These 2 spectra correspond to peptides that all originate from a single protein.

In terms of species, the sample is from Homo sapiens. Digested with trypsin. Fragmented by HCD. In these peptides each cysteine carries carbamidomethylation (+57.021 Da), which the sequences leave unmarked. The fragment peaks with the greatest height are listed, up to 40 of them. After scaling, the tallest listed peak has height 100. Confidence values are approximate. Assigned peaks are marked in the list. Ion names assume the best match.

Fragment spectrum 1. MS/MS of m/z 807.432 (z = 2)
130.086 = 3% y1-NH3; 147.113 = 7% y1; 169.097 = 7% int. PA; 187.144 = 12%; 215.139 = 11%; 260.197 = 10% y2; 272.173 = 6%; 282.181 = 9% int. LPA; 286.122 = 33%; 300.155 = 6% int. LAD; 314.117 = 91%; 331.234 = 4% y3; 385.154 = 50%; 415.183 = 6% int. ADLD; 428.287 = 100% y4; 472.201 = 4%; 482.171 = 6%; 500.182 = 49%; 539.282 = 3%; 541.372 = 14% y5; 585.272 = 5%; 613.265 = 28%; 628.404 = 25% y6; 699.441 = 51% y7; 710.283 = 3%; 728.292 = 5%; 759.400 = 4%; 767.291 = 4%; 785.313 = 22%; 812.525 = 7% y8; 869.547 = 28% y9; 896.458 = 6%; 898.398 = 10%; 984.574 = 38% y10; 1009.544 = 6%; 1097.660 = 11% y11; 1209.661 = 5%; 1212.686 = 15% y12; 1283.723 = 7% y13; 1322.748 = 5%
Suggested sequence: CGLADLDGIASLPALK
Confidence in the match: 0.99
Competing matches: n/a

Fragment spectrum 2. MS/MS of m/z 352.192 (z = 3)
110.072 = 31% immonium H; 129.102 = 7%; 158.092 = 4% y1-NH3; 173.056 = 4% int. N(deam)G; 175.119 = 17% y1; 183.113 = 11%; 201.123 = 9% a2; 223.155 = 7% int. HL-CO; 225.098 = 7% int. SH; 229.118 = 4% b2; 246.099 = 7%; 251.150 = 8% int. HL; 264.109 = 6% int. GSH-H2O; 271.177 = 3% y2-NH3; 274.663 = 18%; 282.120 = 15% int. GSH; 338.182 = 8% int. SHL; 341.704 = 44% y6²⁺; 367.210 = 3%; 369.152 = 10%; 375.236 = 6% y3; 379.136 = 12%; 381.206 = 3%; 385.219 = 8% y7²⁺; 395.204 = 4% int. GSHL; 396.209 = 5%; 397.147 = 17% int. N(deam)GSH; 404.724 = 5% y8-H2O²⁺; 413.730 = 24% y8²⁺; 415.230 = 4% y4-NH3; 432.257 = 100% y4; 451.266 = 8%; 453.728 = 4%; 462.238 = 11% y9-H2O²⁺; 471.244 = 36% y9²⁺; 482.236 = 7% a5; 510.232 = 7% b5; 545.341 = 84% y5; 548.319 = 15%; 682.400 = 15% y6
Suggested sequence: LN(deam)GSHLGSLR
Confidence in the match: 0.99
Competing matches: n/a

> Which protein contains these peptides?
Leucine-rich repeat-containing protein 56 (LRRC56, Q8IYG6).

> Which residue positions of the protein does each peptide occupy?
LNGSHLGSLR (100-109), CGLADLDGIASLPALK (126-141).

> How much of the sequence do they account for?
Of 542 residues, they cover 26 (5%).